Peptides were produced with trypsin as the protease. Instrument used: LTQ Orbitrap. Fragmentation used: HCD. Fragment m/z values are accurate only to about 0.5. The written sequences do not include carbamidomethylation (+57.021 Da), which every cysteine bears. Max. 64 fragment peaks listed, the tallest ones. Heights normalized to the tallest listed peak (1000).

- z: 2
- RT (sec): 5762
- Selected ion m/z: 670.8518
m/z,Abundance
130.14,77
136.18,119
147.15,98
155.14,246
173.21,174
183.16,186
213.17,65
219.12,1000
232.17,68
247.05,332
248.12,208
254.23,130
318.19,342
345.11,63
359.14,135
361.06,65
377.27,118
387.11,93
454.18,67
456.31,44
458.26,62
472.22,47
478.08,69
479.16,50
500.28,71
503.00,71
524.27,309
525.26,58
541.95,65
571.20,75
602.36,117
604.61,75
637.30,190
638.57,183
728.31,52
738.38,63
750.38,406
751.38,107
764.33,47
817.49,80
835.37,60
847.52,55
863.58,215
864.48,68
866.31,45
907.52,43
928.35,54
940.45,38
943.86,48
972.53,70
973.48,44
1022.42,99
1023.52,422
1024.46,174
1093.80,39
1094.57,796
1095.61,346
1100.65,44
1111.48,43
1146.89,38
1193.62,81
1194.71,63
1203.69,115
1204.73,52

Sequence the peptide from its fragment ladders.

Neutral precursor mass: 1339.689 Da, from m/z 670.8518 at charge 2+.

The y-ion series, read from the C-terminus, with a start of 19.018 (water plus a proton):
y1 147.15: +128.13 = K/Q
y2 248.12: +100.97 = T
y3 377.27: +129.15 = E
y4 524.27: +147.00 = F
y5 637.30: +113.03 = L/I
y6 750.38: +113.08 = L/I
y7 863.58: +113.20 = L/I
y8 1023.52: +159.94 = C(+57.02)
y9 1094.57: +71.05 = A
y10 1193.62: +99.05 = V
From the last y ion to the intact peptide (MH+): 147.08 = tentatively F, or M(+15.99)

b ions: N-terminus first, starting mass one proton (1.007):
b2 247.05: +246.04 = a gap that may be D + M, or F + V, or M(+15.99) + V (this step gives no order)
b3 318.19: +71.14 = A
b4 478.08: +159.89 = C(+57.02)
b? 817.49: +339.41 = residues not identified by this step

From these steps alone: <gap 147.08>VACLLLFET(K/Q). I and L are not distinguished.

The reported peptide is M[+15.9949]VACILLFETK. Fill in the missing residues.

The gap of 147.08 is M[+15.9949], calculated 147.035.
Peptide mass: 1339.688 Da (calculated).

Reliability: firm
Peak identities: 130.14 = y1-NH3 | 147.15 = y1 | 219.12 = a2 | 247.05 = b2 | 248.12 = y2 | 318.19 = b3 | 359.14 = y3-H2O | 377.27 = y3 | 478.08 = b4 | 524.27 = y4 | 525.26 = y4 isotope | 637.30 = y5 | 750.38 = y6 | 751.38 = y6 isotope | 817.49 = b7 | 863.58 = y7 | 864.48 = y7 isotope | 1023.52 = y8 | 1024.46 = y8 isotope | 1094.57 = y9 | 1095.61 = y9 isotope | 1193.62 = y10